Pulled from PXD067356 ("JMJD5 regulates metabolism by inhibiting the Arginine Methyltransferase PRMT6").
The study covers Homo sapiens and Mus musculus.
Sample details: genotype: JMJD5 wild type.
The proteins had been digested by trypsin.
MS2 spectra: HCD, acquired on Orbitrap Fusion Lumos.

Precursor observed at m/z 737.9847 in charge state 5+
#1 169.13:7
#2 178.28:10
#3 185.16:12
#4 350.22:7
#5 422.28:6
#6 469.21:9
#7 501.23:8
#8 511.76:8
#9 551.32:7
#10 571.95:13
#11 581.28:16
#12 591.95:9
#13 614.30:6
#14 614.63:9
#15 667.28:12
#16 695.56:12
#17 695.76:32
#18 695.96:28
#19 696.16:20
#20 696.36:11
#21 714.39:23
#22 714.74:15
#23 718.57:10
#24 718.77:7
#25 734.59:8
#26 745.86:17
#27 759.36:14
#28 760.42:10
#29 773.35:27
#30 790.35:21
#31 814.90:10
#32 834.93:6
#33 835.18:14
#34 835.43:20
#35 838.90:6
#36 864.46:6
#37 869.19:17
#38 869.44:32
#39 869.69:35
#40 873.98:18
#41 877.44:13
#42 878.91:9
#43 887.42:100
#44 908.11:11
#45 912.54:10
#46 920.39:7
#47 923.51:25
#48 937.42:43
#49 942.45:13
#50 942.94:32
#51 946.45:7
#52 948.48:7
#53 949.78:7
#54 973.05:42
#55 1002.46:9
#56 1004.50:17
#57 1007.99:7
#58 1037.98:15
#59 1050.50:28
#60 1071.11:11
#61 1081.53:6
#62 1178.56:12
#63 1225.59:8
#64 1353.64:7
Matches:
  VLHDAQQQC[Carbamidomethyl]RDGHPVVVNILIGRTDFRDGSIAV, uncertain
Fragment annotation:
#1 169.13:7 <?>
#2 178.28:10 <?>
#3 185.16:12 <a2>
#4 350.22:7 <b3>
#5 422.28:6 <?>
#6 469.21:9 <?>
#7 501.23:8 <?>
#8 511.76:8 <?>
#9 551.32:7 <?>
#10 571.95:13 <?>
#11 581.28:16 <b15+++>
#12 591.95:9 <?>
#13 614.30:6 <b16+++>
#14 614.63:9 <b16+++ isotope>
#15 667.28:12 <?>
#16 695.56:12 <y31^5>
#17 695.76:32 <y31^5 isotope>
#18 695.96:28 <y31^5 2nd isotope>
#19 696.16:20 <y31^5 3rd isotope>
#20 696.36:11 <?>
#21 714.39:23 <?>
#22 714.74:15 <?>
#23 718.57:10 <?>
#24 718.77:7 <?>
#25 734.59:8 <?>
#26 745.86:17 <?>
#27 759.36:14 <?>
#28 760.42:10 <y14++>
#29 773.35:27 <b13++>
#30 790.35:21 <?>
#31 814.90:10 <?>
#32 834.93:6 <?>
#33 835.18:14 <?>
#34 835.43:20 <?>
#35 838.90:6 <?>
#36 864.46:6 <y8>
#37 869.19:17 <?>
#38 869.44:32 <?>
#39 869.69:35 <?>
#40 873.98:18 <y16++>
#41 877.44:13 <?>
#42 878.91:9 <?>
#43 887.42:100 <?>
#44 908.11:11 <?>
#45 912.54:10 <?>
#46 920.39:7 <?>
#47 923.51:25 <y17++>
#48 937.42:43 <?>
#49 942.45:13 <?>
#50 942.94:32 <?>
#51 946.45:7 <?>
#52 948.48:7 <?>
#53 949.78:7 <?>
#54 973.05:42 <y18++>
#55 1002.46:9 <?>
#56 1004.50:17 <?>
#57 1007.99:7 <?>
#58 1037.98:15 <?>
#59 1050.50:28 <?>
#60 1071.11:11 <y20++>
#61 1081.53:6 <?>
#62 1178.56:12 <?>
#63 1225.59:8 <?>
#64 1353.64:7 <?>